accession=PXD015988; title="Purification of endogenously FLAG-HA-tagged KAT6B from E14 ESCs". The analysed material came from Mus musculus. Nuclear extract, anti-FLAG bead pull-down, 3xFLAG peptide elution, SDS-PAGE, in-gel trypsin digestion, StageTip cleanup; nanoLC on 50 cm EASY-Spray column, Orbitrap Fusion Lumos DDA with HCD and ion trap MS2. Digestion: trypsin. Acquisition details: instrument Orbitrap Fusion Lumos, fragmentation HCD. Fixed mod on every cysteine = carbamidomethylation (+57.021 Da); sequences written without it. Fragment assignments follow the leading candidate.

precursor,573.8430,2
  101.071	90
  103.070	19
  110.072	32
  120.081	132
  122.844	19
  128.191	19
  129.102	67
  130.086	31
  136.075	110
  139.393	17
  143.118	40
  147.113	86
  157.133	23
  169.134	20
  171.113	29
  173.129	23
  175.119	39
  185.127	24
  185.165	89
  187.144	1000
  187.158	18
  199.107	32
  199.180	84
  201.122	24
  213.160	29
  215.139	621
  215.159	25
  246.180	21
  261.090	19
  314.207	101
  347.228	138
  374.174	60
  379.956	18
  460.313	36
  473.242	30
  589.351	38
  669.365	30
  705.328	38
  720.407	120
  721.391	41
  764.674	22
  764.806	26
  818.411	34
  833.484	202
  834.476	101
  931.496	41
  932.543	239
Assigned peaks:
187.14 a(2)+
215.14 b(2)+
932.54 y(8)+
833.48 y(7)+
347.23 y(3)+
720.41 y(6)+
314.21 b(3)+
185.17 LV-CO internal
147.11 y(1)+
129.10 y(1)-H2O+
374.17 LME internal
589.35 y(5)+
460.31 y(4)+
130.09 y(1)-NH3+
669.37 b(6)-H2O+
473.24 VLME internal
213.16 LV internal
201.12 TV internal
173.13 TV-CO internal
246.18 y(2)+
261.09 ME internal
Putative IDs:
1. TLVLMEITVK | 0.99
Chemical formula: C52H95N11O15S
Precursor mass error: -1.3 ppm
Explained intensity: 73%
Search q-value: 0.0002
From protein: Telomere-associated protein RIF1 (Rif1, Q6PR54)
Protein's organism: Mus musculus
Neutral mass: 1145.671 Da
Stretches of unproven order: T1-L2